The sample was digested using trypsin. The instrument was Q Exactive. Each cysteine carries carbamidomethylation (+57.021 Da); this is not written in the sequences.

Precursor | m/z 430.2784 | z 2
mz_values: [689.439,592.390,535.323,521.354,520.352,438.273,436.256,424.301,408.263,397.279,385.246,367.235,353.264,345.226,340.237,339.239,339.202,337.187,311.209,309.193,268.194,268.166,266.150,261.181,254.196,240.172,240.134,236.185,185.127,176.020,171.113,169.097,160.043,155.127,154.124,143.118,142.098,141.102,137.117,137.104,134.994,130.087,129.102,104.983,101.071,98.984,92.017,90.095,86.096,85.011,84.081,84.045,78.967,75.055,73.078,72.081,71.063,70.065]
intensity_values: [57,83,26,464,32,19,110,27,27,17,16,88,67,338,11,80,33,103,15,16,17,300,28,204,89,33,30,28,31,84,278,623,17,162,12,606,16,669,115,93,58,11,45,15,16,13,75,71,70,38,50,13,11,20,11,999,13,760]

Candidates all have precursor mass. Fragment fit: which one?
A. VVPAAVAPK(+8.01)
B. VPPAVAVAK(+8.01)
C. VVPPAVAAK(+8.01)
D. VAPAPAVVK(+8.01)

D, i.e. VAPAPAVVK(+8.01).

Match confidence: very high, 99%
Explained peaks:
mz,ion
70.065,imm(P)
72.081,imm(V)
137.117,y(1)-H2O
141.102,internal AP-CO
143.118,a(2)
155.127,y(1)
169.097,internal AP
171.113,b(2)
236.185,y(2)-H2O
240.134,internal APA
240.172,a(3)
254.196,y(2)
261.181,y(5)++
266.150,internal PAP
268.166,b(3)
311.209,a(4)
337.187,internal APAP
339.202,b(4)
345.226,y(7)++
353.264,y(3)
367.235,internal PAVV
408.263,a(5)
424.301,y(4)
436.256,b(5)
521.354,y(5)
535.323,internal PAPAVV
592.390,y(6)
689.439,y(7)